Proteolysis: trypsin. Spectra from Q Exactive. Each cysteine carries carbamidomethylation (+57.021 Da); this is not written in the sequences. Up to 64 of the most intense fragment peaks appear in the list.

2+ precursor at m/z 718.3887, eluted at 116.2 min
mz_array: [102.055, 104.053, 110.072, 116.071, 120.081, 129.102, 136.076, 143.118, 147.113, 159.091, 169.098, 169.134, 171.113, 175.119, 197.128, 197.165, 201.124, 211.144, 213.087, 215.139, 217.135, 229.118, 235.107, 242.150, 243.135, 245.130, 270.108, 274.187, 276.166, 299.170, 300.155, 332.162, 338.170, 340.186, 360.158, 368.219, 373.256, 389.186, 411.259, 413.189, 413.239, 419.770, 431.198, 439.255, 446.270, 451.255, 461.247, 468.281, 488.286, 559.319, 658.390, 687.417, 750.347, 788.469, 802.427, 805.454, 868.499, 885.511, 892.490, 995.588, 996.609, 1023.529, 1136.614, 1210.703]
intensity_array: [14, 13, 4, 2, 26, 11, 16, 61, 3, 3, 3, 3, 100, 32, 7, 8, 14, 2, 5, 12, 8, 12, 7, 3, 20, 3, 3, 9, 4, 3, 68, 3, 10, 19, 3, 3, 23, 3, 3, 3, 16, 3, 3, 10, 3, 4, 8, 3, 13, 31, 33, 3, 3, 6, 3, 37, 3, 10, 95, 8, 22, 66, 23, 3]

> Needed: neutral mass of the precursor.
1434.763 Da, i.e. (m/z − 1.00728) × 2.

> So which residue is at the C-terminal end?
R = arginine.

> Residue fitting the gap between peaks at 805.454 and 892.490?
Taking the difference yields 87.036, in agreement with serine (S), residue mass 87.032.

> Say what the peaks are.
- 175.119: y1
- 274.187: y2
- 373.256: y3
- 488.286: y4
- 559.319: y5
- 658.390: y6
- 805.454: y7
- 892.490: y8
- 1023.529: y9
- 1136.614: y10
- 171.113: b2
- 300.155: b3
- 413.239: b4
- 143.118: a2
- 215.139: LE-CO internal
- 217.135: LM-CO internal
- 235.107: SF internal
- 243.135: LE internal
- 245.130: LM internal
- 332.162: LMS internal
- 102.055: imm(E)
- 104.053: imm(M)
- 120.081: imm(F)

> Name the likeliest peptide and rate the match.
GLELMSFVADVVR, probability 90%

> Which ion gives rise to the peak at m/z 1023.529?
What appears at m/z 1023.529 is y9, namely the last 9 residues (MSFVADVVR), charge 1+.

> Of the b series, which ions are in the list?
b2, b3 and b4.

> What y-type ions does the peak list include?
y1, y2, y3, y4, y5, y6, y7, y8, y9 and y10.

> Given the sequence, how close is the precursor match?
The calculated m/z comes out at 718.3843, for an error of +6.1 ppm.